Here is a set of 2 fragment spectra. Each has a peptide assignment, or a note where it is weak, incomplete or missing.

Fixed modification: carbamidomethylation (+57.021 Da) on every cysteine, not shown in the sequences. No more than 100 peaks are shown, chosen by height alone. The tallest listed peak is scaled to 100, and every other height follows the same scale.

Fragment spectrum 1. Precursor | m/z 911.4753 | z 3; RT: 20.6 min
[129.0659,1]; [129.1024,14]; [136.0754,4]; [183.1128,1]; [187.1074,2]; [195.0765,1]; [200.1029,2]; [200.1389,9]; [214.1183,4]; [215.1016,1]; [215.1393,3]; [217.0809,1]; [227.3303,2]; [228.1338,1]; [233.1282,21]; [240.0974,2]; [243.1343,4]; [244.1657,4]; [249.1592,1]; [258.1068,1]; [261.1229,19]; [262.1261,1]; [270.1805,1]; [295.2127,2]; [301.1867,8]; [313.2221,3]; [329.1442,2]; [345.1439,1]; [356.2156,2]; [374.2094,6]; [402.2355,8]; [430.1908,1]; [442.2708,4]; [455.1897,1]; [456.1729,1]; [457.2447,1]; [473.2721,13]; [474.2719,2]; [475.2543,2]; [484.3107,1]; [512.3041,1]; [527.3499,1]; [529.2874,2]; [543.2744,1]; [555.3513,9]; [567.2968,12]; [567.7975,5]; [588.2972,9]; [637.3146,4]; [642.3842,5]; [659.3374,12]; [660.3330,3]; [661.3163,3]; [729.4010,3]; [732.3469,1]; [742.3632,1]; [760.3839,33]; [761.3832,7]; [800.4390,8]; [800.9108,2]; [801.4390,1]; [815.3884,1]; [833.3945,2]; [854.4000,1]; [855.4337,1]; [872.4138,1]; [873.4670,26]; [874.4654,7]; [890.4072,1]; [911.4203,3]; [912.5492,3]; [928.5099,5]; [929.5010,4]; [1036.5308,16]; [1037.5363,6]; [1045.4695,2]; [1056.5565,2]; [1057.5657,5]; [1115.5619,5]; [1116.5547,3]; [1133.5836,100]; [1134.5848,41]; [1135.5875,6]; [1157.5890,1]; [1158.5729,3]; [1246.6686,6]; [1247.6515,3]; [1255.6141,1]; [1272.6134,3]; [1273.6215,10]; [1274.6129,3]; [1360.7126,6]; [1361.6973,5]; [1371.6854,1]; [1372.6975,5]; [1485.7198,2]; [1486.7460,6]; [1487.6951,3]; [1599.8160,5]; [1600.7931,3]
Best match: AKIELSSAQQ[+0.9840]TDVNLPYITADATGPK, leaning, 70% or AKIELSSAQ[+0.9840]QTDVNLPYITADATGPK, doubtful, 30%
Assigned peaks (top candidate): 244.17 y2 | 301.19 y3 | 402.24 y4 | 473.27 y5 | 588.30 y6 | 659.34 y7 | 760.38 y8 | 873.47 y9 | 1036.53 y10 | 1133.58 y11 | 567.30 y11²⁺ | 1246.67 y12 | 1360.71 y13 | 200.14 b2 | 313.22 b3 | 442.27 b4 | 555.35 b5 | 642.38 b6 | 928.51 b9 | 1057.57 b10 | 1273.62 b12 | 637.31 b12²⁺ | 1372.70 b13 | 1486.75 b14 | 1599.82 b15 | 129.10 y1-H2O | 228.13 y5-H2O²⁺ | 1115.56 y11-H2O | 183.11 b2-NH3 | 295.21 b3-H2O | 1255.61 b12-H2O | 1157.59 b22-NH3²⁺ | 187.11 int(DV-CO) | 200.10 int(AQ) | 214.12 int(VN) | 215.10 int(DV) | 215.14 int(IT) | 217.08 int(TD) | 233.13 int(PY-CO) | 243.13 int(IE) | 258.11 int(QQ[+0.9840]) | 261.12 int(PY) | 329.14 int(AQQ[+0.9840]) | 356.22 int(IEL) | 374.21 int(LPY) | 430.19 int(AQQ[+0.9840]T) | 475.25 int(PYIT) | 484.31 int(KIEL) | 661.32 int(PYITAD) | 136.08 immonium Y | 262.13 int(PY) 13C | 474.27 y5 13C | 567.80 y11²⁺ 13C | 761.38 y8 13C | 874.47 y9 13C | 1037.54 y10 13C | 1134.58 y11 13C | 1135.59 y11 13C2

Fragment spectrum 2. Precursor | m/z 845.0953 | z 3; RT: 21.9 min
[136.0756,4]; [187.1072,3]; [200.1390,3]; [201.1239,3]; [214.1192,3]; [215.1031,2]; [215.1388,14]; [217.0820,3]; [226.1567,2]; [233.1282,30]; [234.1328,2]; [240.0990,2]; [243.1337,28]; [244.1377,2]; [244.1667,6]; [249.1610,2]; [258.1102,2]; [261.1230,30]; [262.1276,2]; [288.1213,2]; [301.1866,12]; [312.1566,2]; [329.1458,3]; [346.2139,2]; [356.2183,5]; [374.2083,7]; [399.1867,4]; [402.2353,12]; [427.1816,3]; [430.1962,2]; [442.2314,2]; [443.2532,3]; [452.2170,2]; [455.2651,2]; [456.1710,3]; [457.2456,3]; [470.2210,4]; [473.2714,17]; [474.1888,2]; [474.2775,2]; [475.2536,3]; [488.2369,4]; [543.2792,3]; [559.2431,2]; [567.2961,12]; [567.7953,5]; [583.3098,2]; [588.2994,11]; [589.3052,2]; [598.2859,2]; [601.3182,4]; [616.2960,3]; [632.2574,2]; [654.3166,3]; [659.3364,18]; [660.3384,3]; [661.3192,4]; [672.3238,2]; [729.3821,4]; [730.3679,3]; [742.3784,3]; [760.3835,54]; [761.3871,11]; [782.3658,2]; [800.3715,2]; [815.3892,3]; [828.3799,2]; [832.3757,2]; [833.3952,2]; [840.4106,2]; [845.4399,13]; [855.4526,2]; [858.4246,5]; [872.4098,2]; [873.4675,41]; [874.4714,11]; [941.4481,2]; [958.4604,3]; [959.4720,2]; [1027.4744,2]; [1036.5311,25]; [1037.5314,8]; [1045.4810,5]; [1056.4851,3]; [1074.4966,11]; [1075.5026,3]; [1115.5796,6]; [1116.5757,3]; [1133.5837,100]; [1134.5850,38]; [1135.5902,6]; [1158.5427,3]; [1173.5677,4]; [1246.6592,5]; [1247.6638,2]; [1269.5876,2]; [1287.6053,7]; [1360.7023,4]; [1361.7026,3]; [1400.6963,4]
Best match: IELSSAQQ[+0.9840]TDVNLPYITADATGPK, leaning, 65% or IELSSAQ[+0.9840]QTDVNLPYITADATGPK, doubtful, 35%
Assigned peaks (top candidate): 244.17 y2 | 301.19 y3 | 402.24 y4 | 473.27 y5 | 588.30 y6 | 659.34 y7 | 760.38 y8 | 873.47 y9 | 1036.53 y10 | 1133.58 y11 | 567.30 y11²⁺ | 1246.66 y12 | 1360.70 y13 | 243.13 b2 | 356.22 b3 | 443.25 b4 | 601.32 b6 | 729.38 b7 | 858.42 b8 | 1074.50 b10 | 1173.57 b11 | 1287.61 b12 | 1400.70 b13 | 226.16 y2-H2O | 455.27 y5-H2O | 742.38 y8-H2O | 855.45 y9-H2O | 1115.58 y11-H2O | 958.46 y18-NH3²⁺ | 583.31 b6-H2O | 840.41 b8-H2O | 941.45 b9-H2O | 1056.49 b10-H2O | 1269.59 b12-H2O | 215.14 a2 | 187.11 int(DV-CO) | 201.12 int(LS) | 214.12 int(VN) | 215.10 int(DV) | 217.08 int(TD) | 233.13 int(PY-CO) | 258.11 int(QQ[+0.9840]) | 261.12 int(PY) | 288.12 int(TAD) | 329.15 int(AQQ[+0.9840]) | 374.21 int(LPY) | 430.20 int(AQQ[+0.9840]T) | 442.23 int(DVNL) | 475.25 int(PYIT) | 661.32 int(PYITAD) | 136.08 immonium Y | 234.13 int(PY-CO) 13C | 244.14 b2 13C | 262.13 int(PY) 13C | 474.28 y5 13C | 567.80 y11²⁺ 13C | 589.31 y6 13C | 660.34 y7 13C | 761.39 y8 13C | 874.47 y9 13C | 1037.53 y10 13C | 1075.50 b10 13C | 1116.58 y11-H2O 13C | 1134.59 y11 13C | 1135.59 y11 13C2 | 1247.66 y12 13C | 1361.70 y13 13C

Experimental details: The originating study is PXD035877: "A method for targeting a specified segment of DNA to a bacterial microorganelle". Sample source (organism): Escherichia coli. The study repurposes the Citrobacter freundii propanediol utilisation (Pdu) microcompartment, expressed in Escherichia coli, to package a specified DNA segment via an engineered LacI repressor targeted into the shell lumen. Twin-Strep-tagged microcompartments were affinity-purified, separated by SDS-PAGE, and selected gel bands were analysed by mass spectrometry to identify shell proteins and the PduD(1-18)-LacI-EGFP fusion. The sample: strain: JW0336 (Keio collection, lacI deletion); material: affinity-purified Pdu microcompartments; treatment: L-arabinose induction; dose: 0.4% L-arabinose; time: 1 h induction; medium: M9 minimal medium with 0.2% glucose; extract: SDS-PAGE gel band tryptic digest; method: nanoLC C18, solariX XR FT-ICR, HCD MS/MS. The digest was prepared with trypsin. Fragmentation | HCD.